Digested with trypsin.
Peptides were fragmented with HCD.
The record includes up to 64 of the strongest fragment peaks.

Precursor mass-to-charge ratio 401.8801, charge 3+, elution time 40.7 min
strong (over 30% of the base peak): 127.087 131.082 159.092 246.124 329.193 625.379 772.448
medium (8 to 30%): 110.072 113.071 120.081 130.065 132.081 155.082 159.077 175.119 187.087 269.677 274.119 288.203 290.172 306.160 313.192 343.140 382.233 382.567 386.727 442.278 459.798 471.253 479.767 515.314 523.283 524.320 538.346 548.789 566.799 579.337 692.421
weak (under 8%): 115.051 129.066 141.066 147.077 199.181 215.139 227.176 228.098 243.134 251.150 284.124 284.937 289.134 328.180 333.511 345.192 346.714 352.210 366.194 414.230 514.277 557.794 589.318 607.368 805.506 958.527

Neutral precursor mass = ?
In daltons, 1202.618, from (m/z − 1.00728) × 3.

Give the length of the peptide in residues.
10 residues.

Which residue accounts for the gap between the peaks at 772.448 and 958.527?
The step is 186.079; tryptophan (W) has residue mass 186.079 and matches it.

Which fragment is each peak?
175.119 = y1 +R, 288.203 = y2 +I, 538.346 = y4 +HL, 269.677 = y4++, 625.379 = y5 +S, 313.192 = y5++, 772.448 = y6 +F, 386.727 = y6++, 958.527 = y7 +W, 479.767 = y7++, 523.283 = y8++ +S, 566.799 = y9++ +S, 159.077 = b2 +AS, 607.368 = y5-H2O, 471.253 = y7-NH3++, 514.277 = y8-H2O++, 557.794 = y9-H2O++, 141.066 = b2-H2O, 228.098 = b3-H2O, 131.082 = a2, 199.181 = LI-CO internal, 227.176 = LI internal, 246.124 = SW-CO internal, 251.150 = HL internal, 274.119 = SW internal, 110.072 = immonium H, 120.081 = immonium F, 159.092 = immonium W

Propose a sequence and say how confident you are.
ASSWFSHLIR (prob. 0.99)

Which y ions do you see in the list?
y1, y2, y4, y5, y6, y7, y8 and y9.